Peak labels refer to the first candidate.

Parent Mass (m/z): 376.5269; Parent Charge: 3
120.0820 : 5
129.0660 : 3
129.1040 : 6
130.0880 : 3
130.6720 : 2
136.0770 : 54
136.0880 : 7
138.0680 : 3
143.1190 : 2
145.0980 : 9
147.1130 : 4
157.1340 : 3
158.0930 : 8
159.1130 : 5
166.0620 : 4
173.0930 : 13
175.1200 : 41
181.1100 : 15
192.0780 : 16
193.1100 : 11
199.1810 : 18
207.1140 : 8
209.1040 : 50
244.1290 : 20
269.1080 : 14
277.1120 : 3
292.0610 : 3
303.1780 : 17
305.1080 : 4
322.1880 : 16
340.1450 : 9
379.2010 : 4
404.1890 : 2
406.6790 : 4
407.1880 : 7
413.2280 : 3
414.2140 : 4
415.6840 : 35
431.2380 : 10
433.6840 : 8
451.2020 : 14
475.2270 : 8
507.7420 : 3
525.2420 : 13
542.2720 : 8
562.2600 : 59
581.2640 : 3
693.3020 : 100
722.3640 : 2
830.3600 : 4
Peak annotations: 175.1200 (y1 +R) | 404.1890 (y3 +ND) | 475.2270 (y4 +A) | 562.2600 (y5 +S) | 693.3020 (y6 +M) | 830.3600 (y7 +H) | 415.6840 (y7^2) | 451.2020 (y8^2 +A) | 507.7420 (y9^2 +I) | 158.0930 (y1-NH3) | 406.6790 (y7-H2O^2) | 199.1810 (a2) | 181.1100 (int. AH-CO) | 209.1040 (int. AH) | 269.1080 (int. HM) | 322.1880 (int. IAH) | 340.1450 (int. AHM)
Leading candidate: IIAHMSANDR, confident
PTMs: none | Calculated monoisotopic mass: 1126.5553 Da | Mass error: +3.1 ppm | Share of listed intensity explained: 60% | Cleavages seen: 8 of 9 | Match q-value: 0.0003 | Observed mass: 1126.559 Da | Order not shown by the fragments: N8-D9

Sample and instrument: The sample was prepared from Arabidopsis thaliana. Soluble proteins from ground 6 DAS seedlings in HEPES buffer, short SDS-PAGE, in-gel trypsin digestion; nanoLC on a 40 cm C18 column, 60 min gradient, Q Exactive HF DDA (top 30). Recorded for this sample: strain: Col-0; genotype: wild type; material: seedlings (cotyledons); treatment: none (no lincomycin); time: 6 days after sowing; extract: soluble protein fraction. The proteins underwent trypsin digestion.